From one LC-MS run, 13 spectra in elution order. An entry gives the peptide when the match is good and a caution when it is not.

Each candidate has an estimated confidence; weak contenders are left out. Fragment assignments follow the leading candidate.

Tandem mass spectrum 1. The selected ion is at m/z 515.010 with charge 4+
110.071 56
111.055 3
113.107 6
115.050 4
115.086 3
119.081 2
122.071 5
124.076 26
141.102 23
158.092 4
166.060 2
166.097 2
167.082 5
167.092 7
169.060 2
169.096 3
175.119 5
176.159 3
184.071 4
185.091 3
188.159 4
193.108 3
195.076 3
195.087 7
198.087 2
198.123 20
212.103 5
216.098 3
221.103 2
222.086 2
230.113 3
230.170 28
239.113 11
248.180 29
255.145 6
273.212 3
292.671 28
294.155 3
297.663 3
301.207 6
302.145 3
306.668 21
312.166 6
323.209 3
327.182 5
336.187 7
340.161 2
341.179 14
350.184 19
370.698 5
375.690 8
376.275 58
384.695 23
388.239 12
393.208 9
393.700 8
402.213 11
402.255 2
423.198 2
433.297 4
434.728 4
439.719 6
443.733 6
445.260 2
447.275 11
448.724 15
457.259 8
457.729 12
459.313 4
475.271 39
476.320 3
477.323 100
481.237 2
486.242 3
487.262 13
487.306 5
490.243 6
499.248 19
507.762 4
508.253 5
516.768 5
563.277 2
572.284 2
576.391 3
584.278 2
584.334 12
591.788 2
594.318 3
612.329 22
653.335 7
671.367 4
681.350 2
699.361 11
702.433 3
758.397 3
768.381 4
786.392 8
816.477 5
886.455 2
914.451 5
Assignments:
110.07,immonium H
115.05,int(GG)
198.09,int(SQ-H2O)
216.10,int(SQ)
230.17,cleaved tag
273.21,a1
297.66,b4-H2O++
301.21,b1
306.67,b4++
323.21,y4-H2O++
341.18,b5-H2O++
350.18,b5++
376.28,y1
384.70,b6-H2O++
388.24,b2
393.70,b6++
447.28,a3
448.72,b7-H2O++
457.26,b3-H2O
457.73,b7++
459.31,y2-H2O
475.27,b3
477.32,y2
499.25,b8-H3PO4++
563.28,b9-H3PO4++
572.28,y9++
576.39,y3
584.33,a4
591.79,b10-H3PO4++
594.32,b4-H2O
612.33,b4
671.37,a5
681.35,b5-H2O
699.36,b5
702.43,y5-H2O
758.40,a6
768.38,b6-H2O
786.39,b6
816.48,y7-H2O
886.46,a7
914.45,b7
Peptide matches:
  (+229.16)-ASSHSSQT(+79.97)QGGGSVTK(+229.16) (confidence 0.90)
  (+229.16)-ASSHSSQTQGGGS(+79.97)VTK(+229.16) (confidence 0.10)
Cleavages seen: 10 of 15
Taxon: Homo sapiens

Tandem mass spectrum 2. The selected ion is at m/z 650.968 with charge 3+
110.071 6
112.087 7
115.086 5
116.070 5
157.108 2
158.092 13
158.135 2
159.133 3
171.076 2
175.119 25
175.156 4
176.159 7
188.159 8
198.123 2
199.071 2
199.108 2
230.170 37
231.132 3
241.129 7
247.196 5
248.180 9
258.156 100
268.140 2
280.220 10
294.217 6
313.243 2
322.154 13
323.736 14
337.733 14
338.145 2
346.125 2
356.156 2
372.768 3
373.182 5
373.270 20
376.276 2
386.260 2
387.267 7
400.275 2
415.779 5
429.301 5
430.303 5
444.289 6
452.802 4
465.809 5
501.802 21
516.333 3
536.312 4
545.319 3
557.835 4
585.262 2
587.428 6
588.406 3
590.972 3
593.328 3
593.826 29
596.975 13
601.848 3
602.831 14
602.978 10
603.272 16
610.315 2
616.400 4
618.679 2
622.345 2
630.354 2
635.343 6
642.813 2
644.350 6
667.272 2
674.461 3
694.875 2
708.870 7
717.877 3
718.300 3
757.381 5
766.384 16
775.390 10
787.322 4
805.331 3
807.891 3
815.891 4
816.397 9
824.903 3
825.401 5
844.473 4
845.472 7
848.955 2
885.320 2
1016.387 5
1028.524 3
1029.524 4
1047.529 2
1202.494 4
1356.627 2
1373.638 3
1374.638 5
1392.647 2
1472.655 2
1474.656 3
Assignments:
112.09,immonium R-NH3
157.11,y1-H2O
158.09,y1-NH3
175.12,y1
230.17,cleaved tag
258.16,y2-CH4SO
294.22,b1++
322.15,y2
337.73,b2++
346.13,int(DTE)
373.18,y3-CH4SO
387.27,b3++
415.78,b4++
444.29,b5++
501.80,b6++
536.31,b7-H3PO4++
587.43,b1
593.83,b8-H3PO4++
603.27,y5-CH4SO
642.81,b8++
644.35,b9-H3PO4++
667.27,y5
674.46,b2
708.87,b10-H3PO4++
718.30,y6-CH4SO
766.38,b11-H3PO4++
Peptide matches:
  (+229.16)-K(+229.16)SVGGDS(+79.97)DTEDM(+15.99)R (confidence 0.99)
Cleavages seen: 9 of 12
Taxon: Homo sapiens

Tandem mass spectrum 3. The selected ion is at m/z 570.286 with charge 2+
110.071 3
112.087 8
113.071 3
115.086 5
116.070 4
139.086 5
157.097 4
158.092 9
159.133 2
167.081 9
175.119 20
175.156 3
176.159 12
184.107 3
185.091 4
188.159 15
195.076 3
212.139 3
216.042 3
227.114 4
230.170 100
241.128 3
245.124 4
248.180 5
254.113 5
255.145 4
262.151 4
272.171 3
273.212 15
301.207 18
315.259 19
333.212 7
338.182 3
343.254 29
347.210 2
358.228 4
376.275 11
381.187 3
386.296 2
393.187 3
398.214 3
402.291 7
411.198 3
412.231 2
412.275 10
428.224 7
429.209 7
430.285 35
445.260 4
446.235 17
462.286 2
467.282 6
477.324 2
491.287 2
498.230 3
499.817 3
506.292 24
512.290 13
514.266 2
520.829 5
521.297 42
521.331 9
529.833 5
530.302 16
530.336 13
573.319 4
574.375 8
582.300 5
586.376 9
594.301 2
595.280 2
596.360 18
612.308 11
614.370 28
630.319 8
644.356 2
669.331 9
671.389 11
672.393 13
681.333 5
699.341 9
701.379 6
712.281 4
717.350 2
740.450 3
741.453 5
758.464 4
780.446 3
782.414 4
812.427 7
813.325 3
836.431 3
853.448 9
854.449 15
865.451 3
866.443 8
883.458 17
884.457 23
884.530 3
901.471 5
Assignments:
112.09,immonium R-NH3
158.09,y1-NH3
175.12,y1
230.17,cleaved tag
245.12,y2-NH3
262.15,y2
315.26,a1
343.25,b1
402.29,a2
412.28,b2-H2O
428.22,y4-H2O
429.21,y4-NH3
430.29,b2
446.24,y4
521.30,p-H3PO4++
596.36,b4-H3PO4
612.31,y6-H3PO4
699.34,y7-H3PO4
780.45,b6-H3PO4
Peptide matches:
  (+229.16)-LSPS(+79.97)PSSR (confidence 0.90)
  (+229.16)-LS(+79.97)PSPSSR (confidence 0.10)
Cleavages seen: 5 of 7

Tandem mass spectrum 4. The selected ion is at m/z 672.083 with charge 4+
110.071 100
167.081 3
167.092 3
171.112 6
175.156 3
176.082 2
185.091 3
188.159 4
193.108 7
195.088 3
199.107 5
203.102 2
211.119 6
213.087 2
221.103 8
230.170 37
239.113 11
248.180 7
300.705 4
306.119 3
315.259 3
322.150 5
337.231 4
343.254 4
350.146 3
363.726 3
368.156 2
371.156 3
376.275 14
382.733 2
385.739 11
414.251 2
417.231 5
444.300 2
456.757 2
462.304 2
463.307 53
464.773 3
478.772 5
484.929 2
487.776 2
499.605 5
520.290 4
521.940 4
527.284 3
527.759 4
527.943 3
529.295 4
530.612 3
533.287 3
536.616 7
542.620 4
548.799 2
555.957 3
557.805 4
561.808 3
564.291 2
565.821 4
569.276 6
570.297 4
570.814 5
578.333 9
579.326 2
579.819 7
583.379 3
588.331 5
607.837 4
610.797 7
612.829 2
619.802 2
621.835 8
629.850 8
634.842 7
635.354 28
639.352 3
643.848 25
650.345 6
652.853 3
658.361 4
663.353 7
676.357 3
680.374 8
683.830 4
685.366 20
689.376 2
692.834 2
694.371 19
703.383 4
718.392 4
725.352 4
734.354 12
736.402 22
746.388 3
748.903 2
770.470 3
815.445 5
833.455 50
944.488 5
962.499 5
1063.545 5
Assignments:
110.07,immonium H
171.11,int(PT-CO)
185.09,int(TT-H2O)
199.11,int(PT)
203.10,int(TT)
211.12,int(TH-CO)
221.10,int(TH-H2O)
230.17,cleaved tag
239.11,int(TH)
300.71,b3++
315.26,a1
343.25,b1
350.15,int(HTE-H2O)
368.16,int(HTE)
371.16,int(PTGD)
376.28,y1
385.74,b5-H3PO4++
414.25,b6-H3PO4++
417.23,y6++
444.30,b2
463.31,y2
478.77,b7-H3PO4++
527.76,b7++
529.30,b8-H3PO4++
569.28,b8-H2O++
578.33,y3
579.82,b9-H3PO4++
583.38,b3-NH3
619.80,b9-H2O++
635.35,y4
643.85,b10-H3PO4++
683.83,b10-H2O++
692.83,b10++
694.37,b11-H3PO4++
718.39,y5-H2O
734.35,b11-H2O++
736.40,y5
770.47,b5-H3PO4
815.45,y6-H2O
833.46,y6
944.49,y7-H2O
962.50,y7
1063.55,y8
Peptide matches:
  (+229.16)-LTRTS(+79.97)GETTQTHTEPTGDSK(+229.16) (confidence 0.60)
  (+229.16)-LTRT(+79.97)SGETTQTHTEPTGDSK(+229.16) (confidence 0.35)
Taxon: Homo sapiens

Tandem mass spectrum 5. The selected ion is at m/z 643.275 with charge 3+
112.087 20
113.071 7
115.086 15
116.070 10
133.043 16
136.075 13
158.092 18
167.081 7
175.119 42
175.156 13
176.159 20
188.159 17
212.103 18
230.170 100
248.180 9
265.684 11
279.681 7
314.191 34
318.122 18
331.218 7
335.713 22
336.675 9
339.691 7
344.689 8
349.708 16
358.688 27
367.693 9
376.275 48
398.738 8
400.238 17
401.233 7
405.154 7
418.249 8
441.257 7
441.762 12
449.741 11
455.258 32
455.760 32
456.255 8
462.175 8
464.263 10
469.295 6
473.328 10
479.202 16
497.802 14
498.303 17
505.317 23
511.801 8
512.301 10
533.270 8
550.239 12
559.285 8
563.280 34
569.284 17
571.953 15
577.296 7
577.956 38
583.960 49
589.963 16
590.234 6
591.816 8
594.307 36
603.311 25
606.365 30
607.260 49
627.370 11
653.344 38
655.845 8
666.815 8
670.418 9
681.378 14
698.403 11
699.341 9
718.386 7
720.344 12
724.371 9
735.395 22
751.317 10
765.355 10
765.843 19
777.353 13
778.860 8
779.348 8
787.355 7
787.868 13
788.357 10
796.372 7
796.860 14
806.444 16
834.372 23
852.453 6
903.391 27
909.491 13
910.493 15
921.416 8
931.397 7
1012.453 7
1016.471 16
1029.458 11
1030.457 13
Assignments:
112.09,immonium R-NH3
133.04,immonium C(cam)
158.09,y1-NH3
175.12,y1
230.17,cleaved tag
318.12,y2-NH3
331.22,b1
358.69,b4-H3PO4++
400.24,b2-H3PO4
405.15,y3-NH3
462.18,y4-NH3
479.20,y4
550.24,y5
590.23,y6-NH3
607.26,y6
666.82,y13-H3PO4++
720.34,y7
Peptide matches:
  (+229.16)-TS(+79.97)C(+57.02)RLS(+79.97)GGLGAGSC(+57.02)R (confidence 0.98)
Cleavages seen: 6 of 14
Taxon: Homo sapiens

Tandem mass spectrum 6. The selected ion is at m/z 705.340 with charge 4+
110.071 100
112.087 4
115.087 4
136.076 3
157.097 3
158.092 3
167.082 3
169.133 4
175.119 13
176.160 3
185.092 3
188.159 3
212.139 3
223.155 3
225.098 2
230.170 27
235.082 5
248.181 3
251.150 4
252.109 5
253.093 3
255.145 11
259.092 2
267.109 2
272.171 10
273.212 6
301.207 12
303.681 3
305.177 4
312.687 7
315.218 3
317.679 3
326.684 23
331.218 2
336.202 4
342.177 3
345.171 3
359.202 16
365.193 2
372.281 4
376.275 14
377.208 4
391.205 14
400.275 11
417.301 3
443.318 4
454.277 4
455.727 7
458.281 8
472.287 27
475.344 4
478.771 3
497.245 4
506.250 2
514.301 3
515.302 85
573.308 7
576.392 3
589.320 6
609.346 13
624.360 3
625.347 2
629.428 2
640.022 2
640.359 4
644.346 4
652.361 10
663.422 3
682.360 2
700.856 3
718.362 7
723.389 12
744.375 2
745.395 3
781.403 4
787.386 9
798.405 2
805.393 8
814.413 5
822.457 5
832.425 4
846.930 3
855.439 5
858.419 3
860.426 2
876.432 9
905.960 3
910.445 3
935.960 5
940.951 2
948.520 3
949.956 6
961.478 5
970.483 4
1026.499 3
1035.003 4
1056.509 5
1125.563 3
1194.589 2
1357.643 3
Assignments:
110.07,immonium H
112.09,immonium R-NH3
136.08,immonium Y
157.10,int(SP-CO)
158.09,y1-NH3
167.08,int(SP-H2O)
175.12,y1
185.09,int(SP)
223.16,int(HL-CO)
225.10,int(DH-CO)
230.17,cleaved tag
251.15,int(HL)
252.11,int(NH)
253.09,int(DH)
255.15,y2-NH3
259.09,int(EE)
267.11,int(HE)
272.17,y2
273.21,a1
301.21,b1
305.18,y5++
317.68,b4-H2O++
326.68,b4++
342.18,y3-NH3
359.20,y3
365.19,int(NHL)
372.28,a2
391.21,b5++
400.28,b2
454.28,y4-H2O
455.73,b6++
472.29,y4
497.25,b7-H2O++
506.25,b7++
515.30,b3
609.35,y5
652.36,b4
682.36,b10++
723.39,y6
781.40,b5
798.41,b12-H3PO4++
822.46,y7
855.44,y15-H3PO4++
905.96,y16-H3PO4++
910.45,b6
949.96,b15-H3PO4++
970.48,y17-H3PO4++
1035.00,y18-H3PO4++
1056.51,b17-H3PO4++
1125.56,y10
1194.59,y11-H3PO4
1357.64,y12-H3PO4
Peptide matches:
  (+229.16)-AVDHEETPVRYS(+79.97)SSEVNHLSPR (confidence 0.95)
Cleavages seen: 16 of 21
Taxon: Homo sapiens

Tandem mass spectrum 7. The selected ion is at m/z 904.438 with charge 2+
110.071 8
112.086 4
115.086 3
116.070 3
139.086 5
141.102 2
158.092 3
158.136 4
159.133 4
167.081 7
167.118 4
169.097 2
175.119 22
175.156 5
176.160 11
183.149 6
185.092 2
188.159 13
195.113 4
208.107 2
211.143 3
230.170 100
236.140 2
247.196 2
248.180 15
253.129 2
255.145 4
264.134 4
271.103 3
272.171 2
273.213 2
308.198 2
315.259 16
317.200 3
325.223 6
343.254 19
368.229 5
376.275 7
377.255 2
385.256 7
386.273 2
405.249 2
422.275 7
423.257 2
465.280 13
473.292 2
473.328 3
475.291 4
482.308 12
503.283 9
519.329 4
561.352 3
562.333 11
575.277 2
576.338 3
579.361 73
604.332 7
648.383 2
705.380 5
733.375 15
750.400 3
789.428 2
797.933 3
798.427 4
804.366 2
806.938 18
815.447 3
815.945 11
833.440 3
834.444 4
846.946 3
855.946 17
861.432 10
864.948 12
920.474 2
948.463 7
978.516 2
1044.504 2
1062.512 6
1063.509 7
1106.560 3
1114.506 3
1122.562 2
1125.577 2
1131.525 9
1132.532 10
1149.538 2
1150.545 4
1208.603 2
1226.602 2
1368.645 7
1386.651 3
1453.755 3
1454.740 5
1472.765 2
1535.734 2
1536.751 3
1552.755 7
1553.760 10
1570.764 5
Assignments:
112.09,immonium R-NH3
158.09,y1-NH3
175.12,y1
230.17,cleaved tag
308.20,int(PPI)
315.26,a1
343.25,b1
368.23,y3-NH3
385.26,y3
405.25,int(PPPI)
465.28,y4-NH3
475.29,a2
482.31,y4
503.28,b2
562.33,y5-NH3
576.34,a3
579.36,y5
604.33,b3
648.38,y6-H3PO4
705.38,a4
733.38,b4
833.44,a5
861.43,b5
920.47,a6
948.46,b6
1044.50,b7-H2O
1062.51,b7
1063.51,b7 isotope
1106.56,y10-H3PO4
1131.53,b8-H3PO4
1132.53,b8-H3PO4 isotope
Peptide matches:
  (+229.16)-IC(+57.02)TEQSNS(+79.97)PPPIR (confidence 0.99)
Cleavages seen: 11 of 12
Taxon: Homo sapiens

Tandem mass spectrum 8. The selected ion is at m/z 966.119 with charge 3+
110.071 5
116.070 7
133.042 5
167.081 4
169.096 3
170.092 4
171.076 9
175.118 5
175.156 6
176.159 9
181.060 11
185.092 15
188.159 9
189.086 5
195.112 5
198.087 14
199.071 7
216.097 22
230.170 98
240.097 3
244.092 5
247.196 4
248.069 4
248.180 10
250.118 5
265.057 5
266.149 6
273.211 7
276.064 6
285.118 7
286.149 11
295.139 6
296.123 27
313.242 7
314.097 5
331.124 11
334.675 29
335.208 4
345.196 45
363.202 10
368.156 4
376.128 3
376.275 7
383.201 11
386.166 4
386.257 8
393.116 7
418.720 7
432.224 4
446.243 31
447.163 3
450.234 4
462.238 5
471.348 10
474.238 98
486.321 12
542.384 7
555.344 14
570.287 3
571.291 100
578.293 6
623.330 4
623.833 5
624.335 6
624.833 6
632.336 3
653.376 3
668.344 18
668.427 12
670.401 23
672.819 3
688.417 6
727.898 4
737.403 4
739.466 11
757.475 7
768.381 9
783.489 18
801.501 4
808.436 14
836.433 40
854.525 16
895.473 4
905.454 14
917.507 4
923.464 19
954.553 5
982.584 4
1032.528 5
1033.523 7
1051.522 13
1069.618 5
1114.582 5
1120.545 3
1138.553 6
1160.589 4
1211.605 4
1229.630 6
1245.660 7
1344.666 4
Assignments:
116.07,y1
133.04,immonium C(cam)
169.10,int(PA)
171.08,int(ST-H2O)
185.09,y2-H3PO4
189.09,int(ST)
195.11,int(PP)
198.09,int(SQ-H2O)
216.10,int(SQ)
230.17,cleaved tag
244.09,int(QD)
248.07,int(C(+57.02)S)
265.06,y2-H2O
266.15,int(PPA)
276.06,int(DC(+57.02))
331.12,int(SQD)
345.20,b1
363.20,int(PPPA)
376.13,int(C(+57.02)SQ)
393.12,y3-H2O
446.24,a2
447.16,int(C(+57.02)SQA)
450.23,int(PPPAS)
471.35,int(LK(+229.16))
474.24,b2
486.32,int(K(+229.16)Q)
542.38,int(ALK(+229.16))
571.29,b3
578.29,int(PPPASQ)
668.34,b4
670.40,y4-H3PO4
768.38,y4
783.49,y5-H3PO4
808.44,a6
836.43,b6
854.53,y6-H3PO4
895.47,a7
905.45,b7-H2O
923.46,b7
982.58,y7-H3PO4
1051.52,b8
1069.62,y8-H3PO4
1120.55,b9-H2O
1138.55,b9
1344.67,y10-H3PO4
Peptide matches:
  (+229.16)-DEPPPASQSTSQDC(+57.02)SQALK(+229.16)QS(+79.97)P (confidence 0.99)
Cleavages seen: 10 of 21
Taxon: Homo sapiens

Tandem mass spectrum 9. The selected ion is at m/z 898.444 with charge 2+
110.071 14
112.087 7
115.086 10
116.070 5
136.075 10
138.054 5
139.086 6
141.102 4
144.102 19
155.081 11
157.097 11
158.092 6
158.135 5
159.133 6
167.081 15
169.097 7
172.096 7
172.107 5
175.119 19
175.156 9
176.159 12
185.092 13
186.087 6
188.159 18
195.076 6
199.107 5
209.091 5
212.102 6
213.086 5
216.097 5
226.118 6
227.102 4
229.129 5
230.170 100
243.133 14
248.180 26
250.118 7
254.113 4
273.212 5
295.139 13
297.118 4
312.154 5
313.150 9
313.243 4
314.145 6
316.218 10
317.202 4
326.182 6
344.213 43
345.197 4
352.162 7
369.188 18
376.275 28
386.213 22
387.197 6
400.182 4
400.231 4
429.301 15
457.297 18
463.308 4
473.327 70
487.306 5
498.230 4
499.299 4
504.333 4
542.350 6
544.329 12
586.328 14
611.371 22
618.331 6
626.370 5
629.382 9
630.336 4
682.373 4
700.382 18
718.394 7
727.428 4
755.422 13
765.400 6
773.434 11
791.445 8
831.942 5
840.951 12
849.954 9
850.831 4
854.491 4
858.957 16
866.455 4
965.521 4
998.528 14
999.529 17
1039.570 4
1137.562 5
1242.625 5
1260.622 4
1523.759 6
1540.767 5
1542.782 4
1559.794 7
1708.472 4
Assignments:
112.09,immonium R-NH3
158.09,y1-NH3
175.12,y1
212.10,int(PGG)
230.17,cleaved tag
316.22,a1
344.21,b1
369.19,y4-NH3
386.21,y4
429.30,a2
457.30,b2
499.30,y5
544.33,b3
586.33,y6
700.38,b5-H3PO4
998.53,y10
999.53,y10 isotope
Peptide matches:
  (+229.16)-NISSS(+79.97)PSVESLPGGR (confidence 0.70)
  (+229.16)-NISS(+79.97)SPSVESLPGGR (confidence 0.25)
Taxon: Homo sapiens

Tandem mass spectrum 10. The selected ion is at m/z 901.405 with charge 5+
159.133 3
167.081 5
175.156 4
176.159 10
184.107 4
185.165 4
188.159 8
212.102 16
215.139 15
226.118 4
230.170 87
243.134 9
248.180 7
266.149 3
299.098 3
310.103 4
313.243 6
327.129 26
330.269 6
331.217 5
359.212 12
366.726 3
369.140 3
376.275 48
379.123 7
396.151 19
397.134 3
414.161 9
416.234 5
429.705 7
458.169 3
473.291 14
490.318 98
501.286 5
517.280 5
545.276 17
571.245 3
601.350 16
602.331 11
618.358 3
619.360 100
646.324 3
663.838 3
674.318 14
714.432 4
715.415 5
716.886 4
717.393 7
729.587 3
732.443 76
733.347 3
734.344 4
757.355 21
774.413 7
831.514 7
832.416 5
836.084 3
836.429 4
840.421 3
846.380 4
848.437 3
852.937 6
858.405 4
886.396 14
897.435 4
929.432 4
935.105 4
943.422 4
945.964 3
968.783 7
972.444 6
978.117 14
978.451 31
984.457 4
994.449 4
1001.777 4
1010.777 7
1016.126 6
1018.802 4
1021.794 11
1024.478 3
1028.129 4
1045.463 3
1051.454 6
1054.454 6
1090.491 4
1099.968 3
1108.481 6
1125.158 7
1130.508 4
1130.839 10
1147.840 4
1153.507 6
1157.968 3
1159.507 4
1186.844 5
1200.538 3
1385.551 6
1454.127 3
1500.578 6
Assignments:
184.11,int(PN-CO)
212.10,int(PN)
215.14,int(LE-CO)
230.17,cleaved tag
243.13,int(LE)
327.13,int(PND)
331.22,a1
359.21,b1
366.73,y4++
376.28,y1
416.23,b2
458.17,int(MPND)
473.29,y2-NH3
490.32,y2
517.28,a3
545.28,b3
601.35,y3-H2O
602.33,y3-NH3
619.36,y3
646.32,a4
674.32,b4
714.43,y4-H2O
715.42,y4-NH3
717.39,int(K(+229.16)TEE)
732.44,y4
757.36,b5-H3PO4
831.51,y5
886.40,b6-H3PO4
943.42,b7-H3PO4
1157.97,b16-NH3++
Peptide matches:
  (+229.16)-EGEET(+79.97)EGSEEDDK(+229.16)ENDK(+229.16)TEEMPNDS(+79.97)VLENK(+229.16) (confidence 0.30)
  (+229.16)-EGEET(+79.97)EGSEEDDK(+229.16)ENDK(+229.16)T(+79.97)EEMPNDSVLENK(+229.16) (confidence 0.20)
  (+229.16)-EGEET(+79.97)EGS(+79.97)EEDDK(+229.16)ENDK(+229.16)TEEMPNDSVLENK(+229.16) (confidence 0.20)
  (+229.16)-EGEETEGS(+79.97)EEDDK(+229.16)ENDK(+229.16)TEEMPNDS(+79.97)VLENK(+229.16) (confidence 0.10)

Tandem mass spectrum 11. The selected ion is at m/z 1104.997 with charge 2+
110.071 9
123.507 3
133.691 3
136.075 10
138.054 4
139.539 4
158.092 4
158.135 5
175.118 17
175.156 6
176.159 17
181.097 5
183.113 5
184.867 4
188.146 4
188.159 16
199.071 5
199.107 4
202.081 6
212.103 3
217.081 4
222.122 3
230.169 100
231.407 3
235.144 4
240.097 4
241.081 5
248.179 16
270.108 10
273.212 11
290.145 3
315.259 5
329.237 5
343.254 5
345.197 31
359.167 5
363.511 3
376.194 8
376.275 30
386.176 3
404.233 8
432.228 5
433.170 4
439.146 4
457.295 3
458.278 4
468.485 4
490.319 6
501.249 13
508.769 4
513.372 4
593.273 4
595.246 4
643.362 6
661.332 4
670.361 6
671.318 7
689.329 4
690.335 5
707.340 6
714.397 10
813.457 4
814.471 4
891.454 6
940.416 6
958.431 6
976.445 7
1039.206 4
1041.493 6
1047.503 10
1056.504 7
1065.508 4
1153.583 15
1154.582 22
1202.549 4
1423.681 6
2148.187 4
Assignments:
136.08,immonium Y
158.09,y1-NH3
175.12,y1
230.17,cleaved tag
270.11,int(PGD)
345.20,b1
359.17,y3-NH3
376.19,y3
404.23,a2
432.23,b2
433.17,int(PGDY)
501.25,b3-H2O
689.33,b5-H3PO4
891.45,y8
958.43,b8-H3PO4
1153.58,y10
Peptide matches:
  (+229.16)-DSSTS(+79.97)PGDYVLSVSENSR (confidence 0.35)
  (+229.16)-DSS(+79.97)TSPGDYVLSVSENSR (confidence 0.25)
  (+229.16)-DSSTSPGDY(+79.97)VLSVSENSR (confidence 0.15)
  (+229.16)-DSST(+79.97)SPGDYVLSVSENSR (confidence 0.15)
Taxon: Homo sapiens

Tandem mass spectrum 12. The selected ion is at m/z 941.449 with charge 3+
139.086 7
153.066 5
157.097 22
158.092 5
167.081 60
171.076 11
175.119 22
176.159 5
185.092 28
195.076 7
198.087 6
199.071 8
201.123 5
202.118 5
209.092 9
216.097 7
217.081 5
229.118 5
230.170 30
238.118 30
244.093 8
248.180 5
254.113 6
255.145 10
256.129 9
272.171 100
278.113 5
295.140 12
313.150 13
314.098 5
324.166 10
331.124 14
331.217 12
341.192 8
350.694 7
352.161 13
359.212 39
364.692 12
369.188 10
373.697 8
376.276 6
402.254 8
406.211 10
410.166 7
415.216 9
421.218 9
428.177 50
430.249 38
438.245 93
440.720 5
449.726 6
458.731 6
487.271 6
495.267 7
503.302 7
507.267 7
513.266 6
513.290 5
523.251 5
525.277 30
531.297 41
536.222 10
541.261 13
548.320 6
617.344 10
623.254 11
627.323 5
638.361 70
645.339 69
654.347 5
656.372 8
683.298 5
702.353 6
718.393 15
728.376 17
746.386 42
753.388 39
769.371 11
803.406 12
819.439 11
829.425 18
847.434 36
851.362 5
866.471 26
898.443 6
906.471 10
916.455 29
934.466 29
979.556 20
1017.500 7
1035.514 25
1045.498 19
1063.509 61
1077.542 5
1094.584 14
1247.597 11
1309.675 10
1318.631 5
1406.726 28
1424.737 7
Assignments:
157.10,int(PS-CO)
158.09,y1-NH3
167.08,int(PS-H2O)
175.12,y1
185.09,int(PS)
198.09,int(TN-H2O)
199.07,int(SE-H2O)
201.12,int(LS)
216.10,int(TN)
217.08,int(SE)
229.12,int(DL)
230.17,cleaved tag
238.12,int(PSA-H2O)
244.09,int(QD)
255.15,y2-NH3
256.13,int(PSA)
272.17,y2
295.14,int(PSQ-H2O)
313.15,int(PSQ)
331.12,int(SQD)
331.22,a1
341.19,y3-H3PO4
359.21,b1
402.25,a2
428.18,int(PSQD)
430.25,b2
438.25,y4-H3PO4
503.30,a3
513.29,b3-H2O
525.28,y5-H3PO4
531.30,b3
536.22,y4
541.26,int(PSQDL)
617.34,a4
623.25,y5
627.32,b4-H2O
638.36,y6-H3PO4
645.34,b4
654.35,int(PSQDLL)
718.39,a5
728.38,b5-H2O
746.39,b5
753.39,y7-H3PO4
819.44,a6
829.43,b6-H2O
847.43,b6
851.36,y7
866.47,y8-H3PO4
906.47,a7
916.46,b7-H2O
934.47,b7
979.56,y9-H3PO4
1035.51,a8
1045.50,b8-H2O
1063.51,b8
1077.54,y9
1094.58,y10-H3PO4
1247.60,b10
1309.68,y12-H3PO4
1318.63,b11
1406.73,y13-H3PO4
Peptide matches:
  (+229.16)-EATNTTSEPSAPSQDLLDLSPS(+79.97)PR (confidence 0.99)
Cleavages seen: 16 of 23
Taxon: Homo sapiens

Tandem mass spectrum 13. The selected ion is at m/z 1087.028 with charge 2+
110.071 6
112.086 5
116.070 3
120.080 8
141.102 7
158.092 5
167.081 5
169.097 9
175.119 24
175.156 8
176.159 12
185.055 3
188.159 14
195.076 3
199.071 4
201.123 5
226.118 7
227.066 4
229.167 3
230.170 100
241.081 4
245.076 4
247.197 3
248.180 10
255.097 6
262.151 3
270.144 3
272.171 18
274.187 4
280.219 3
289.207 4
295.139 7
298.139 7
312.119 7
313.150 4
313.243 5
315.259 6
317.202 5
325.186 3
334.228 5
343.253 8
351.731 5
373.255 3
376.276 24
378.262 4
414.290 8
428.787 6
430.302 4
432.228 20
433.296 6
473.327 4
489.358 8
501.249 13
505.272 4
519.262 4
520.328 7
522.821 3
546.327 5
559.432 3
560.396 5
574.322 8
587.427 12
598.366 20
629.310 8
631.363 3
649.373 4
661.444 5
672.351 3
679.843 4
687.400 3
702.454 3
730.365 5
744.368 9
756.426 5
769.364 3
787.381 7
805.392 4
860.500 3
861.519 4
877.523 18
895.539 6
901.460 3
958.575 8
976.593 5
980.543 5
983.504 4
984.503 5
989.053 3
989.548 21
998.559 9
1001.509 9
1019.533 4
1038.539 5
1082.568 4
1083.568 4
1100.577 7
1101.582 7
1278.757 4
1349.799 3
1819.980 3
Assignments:
112.09,immonium R-NH3
158.09,y1-NH3
175.12,y1
230.17,cleaved tag
274.19,y2
289.21,a1
317.20,b1
325.19,int(PQV)
373.26,y3
432.23,b2
501.25,b3-H2O
519.26,b3
598.37,y5
629.31,b4-H2O
787.38,b6-H2O
805.39,b6
877.52,y8-H3PO4
976.59,y9-H3PO4
1001.51,b8-H3PO4
1100.58,b9-H3PO4
1101.58,b9-H3PO4 isotope
Peptide matches:
  (+229.16)-SDSQASLT(+79.97)VPLS(+79.97)PQVVR (confidence 0.60)
  (+229.16)-SDS(+79.97)QASLTVPLS(+79.97)PQVVR (confidence 0.30)
  (+229.16)-SDSQAS(+79.97)LTVPLS(+79.97)PQVVR (confidence 0.10)
Taxon: Homo sapiens

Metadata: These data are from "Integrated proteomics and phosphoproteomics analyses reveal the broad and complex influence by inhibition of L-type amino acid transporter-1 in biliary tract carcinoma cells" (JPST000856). Organism: Homo sapiens. Sample conditions: strain: KKU-213; material: biliary tract cancer cells; extract: IMAC phosphopeptide enrichment. The proteins underwent trypsin digestion. What were the spectra measured on? Q Exactive.